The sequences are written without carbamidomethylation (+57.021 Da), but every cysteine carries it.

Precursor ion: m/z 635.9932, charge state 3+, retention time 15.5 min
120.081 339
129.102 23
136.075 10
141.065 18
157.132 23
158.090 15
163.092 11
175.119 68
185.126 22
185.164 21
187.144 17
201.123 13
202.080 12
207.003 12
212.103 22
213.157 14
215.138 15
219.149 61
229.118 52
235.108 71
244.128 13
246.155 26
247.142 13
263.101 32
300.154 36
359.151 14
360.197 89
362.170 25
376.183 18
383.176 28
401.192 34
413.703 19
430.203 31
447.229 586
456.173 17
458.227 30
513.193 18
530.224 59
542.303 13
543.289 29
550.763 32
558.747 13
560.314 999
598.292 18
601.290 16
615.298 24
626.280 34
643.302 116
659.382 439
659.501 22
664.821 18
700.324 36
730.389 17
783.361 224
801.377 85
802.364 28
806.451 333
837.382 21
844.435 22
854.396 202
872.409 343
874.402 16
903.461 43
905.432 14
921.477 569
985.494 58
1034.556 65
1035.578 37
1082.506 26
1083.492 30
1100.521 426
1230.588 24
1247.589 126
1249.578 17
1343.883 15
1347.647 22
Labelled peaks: 175.119 -> y1 | 246.155 -> y2 | 360.197 -> y3 | 447.229 -> y4 | 560.314 -> y5 | 659.382 -> y6 | 806.451 -> y7 | 921.477 -> y8 | 1034.556 -> y9 | 244.128 -> b2 | 359.151 -> b3 | 530.224 -> b5 | 643.302 -> b6 | 700.324 -> b7 | 801.377 -> b8 | 401.192 -> b8²⁺ | 872.409 -> b9 | 985.494 -> b10 | 1100.521 -> b11 | 550.763 -> b11²⁺ | 1247.589 -> b12 | 158.090 -> y1-NH3 | 430.203 -> y4-NH3 | 542.303 -> y5-H2O | 543.289 -> y5-NH3 | 903.461 -> y8-H2O | 456.173 -> b4-NH3 | 513.193 -> b5-NH3 | 626.280 -> b6-NH3 | 783.361 -> b8-H2O | 854.396 -> b9-H2O | 1082.506 -> b11-H2O | 1083.492 -> b11-NH3 | 615.298 -> b12-H2O²⁺ | 664.821 -> b13-H2O²⁺ | 157.132 -> int AI-CO | 185.126 -> int AI | 185.164 -> int VL-CO | 201.123 -> int LS | 202.080 -> int SN | 213.157 -> int VL | 219.149 -> int FV-CO | 229.118 -> int ID | 235.108 -> int DF-CO | 247.142 -> int FV | 263.101 -> int DF | 300.154 -> int AID | 362.170 -> int DFV | 376.183 -> int IDF | 120.081 -> immonium F
Peptide matches: {"KDDNGIGTAIDFVLSNAR": 0.99}
Modified residues: none
Theoretical neutral mass: 1904.9592 Da
Precursor mass error: -0.8 ppm
Share of listed intensity explained: 92%
Cleavages seen: 15 of 17
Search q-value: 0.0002
Measured neutral mass: 1904.958 Da

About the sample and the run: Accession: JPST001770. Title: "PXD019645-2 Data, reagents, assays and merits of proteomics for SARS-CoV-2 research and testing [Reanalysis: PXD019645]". Proteins were cut into peptides with trypsin. Source instrument: Orbitrap Fusion Lumos.